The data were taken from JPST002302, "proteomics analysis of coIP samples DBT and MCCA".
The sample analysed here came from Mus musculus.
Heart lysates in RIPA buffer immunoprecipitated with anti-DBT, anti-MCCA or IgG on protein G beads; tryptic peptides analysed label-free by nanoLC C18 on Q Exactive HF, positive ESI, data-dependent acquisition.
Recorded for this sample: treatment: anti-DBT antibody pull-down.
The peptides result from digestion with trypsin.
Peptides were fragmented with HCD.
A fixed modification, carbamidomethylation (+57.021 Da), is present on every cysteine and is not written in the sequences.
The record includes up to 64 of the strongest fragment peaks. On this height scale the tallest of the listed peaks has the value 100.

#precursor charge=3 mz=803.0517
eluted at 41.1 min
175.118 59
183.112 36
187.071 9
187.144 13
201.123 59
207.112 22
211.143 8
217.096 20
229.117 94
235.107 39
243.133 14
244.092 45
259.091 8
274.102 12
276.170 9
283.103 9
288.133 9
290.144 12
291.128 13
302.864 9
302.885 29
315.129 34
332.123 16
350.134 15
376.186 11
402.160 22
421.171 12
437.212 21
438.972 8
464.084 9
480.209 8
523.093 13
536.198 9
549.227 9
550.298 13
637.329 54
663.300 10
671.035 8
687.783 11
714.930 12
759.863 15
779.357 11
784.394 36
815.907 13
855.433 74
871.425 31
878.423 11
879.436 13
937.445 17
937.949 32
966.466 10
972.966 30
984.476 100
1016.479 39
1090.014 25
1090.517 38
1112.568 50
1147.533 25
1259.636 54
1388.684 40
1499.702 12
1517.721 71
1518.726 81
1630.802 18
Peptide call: IDFSADQIEEFKEAFSLFDR
Confidence: almost certain
Chemical formula: C110H159N25O36
Calculated monoisotopic mass: 2406.1380 Da
Precursor mass error: -1.9 ppm
Organism: Mus musculus
Residues the ladder does not order: D6-Q7
Ions assigned: y1 at 175.118, y2 at 290.144, y3 at 437.212, y4 at 550.298, y5 at 637.329, y6 at 784.394, y7 at 855.433, y8 at 984.476, y9 at 1112.568, y10 at 1259.636, y11 at 1388.684, y12 at 1517.721, y13 at 1630.802, y13^2 at 815.907, y15^2 at 937.445, y16^2 at 972.966, y17^2 at 1016.479, y18^2 at 1090.014, y19^2 at 1147.533, b2 at 229.117, b3 at 376.186, y8-18 at 966.466, y12-18 at 1499.702, y14-17^2 at 871.425, a2 at 201.123, int(AD) at 187.071, int(FS-28) at 207.112, int(FS-18) at 217.096, int(FS) at 235.107, int(IE) at 243.133, int(DQ) at 244.092, int(EE) at 259.091, int(SAD) at 274.102, int(FK) at 276.170, int(ADQ) at 315.129, int(DFS-18) at 332.123, int(DFS) at 350.134, int(SADQ) at 402.160, int(DFSA) at 421.171, y15^2 isotope at 937.949, y18^2 isotope at 1090.517, y12 isotope at 1518.726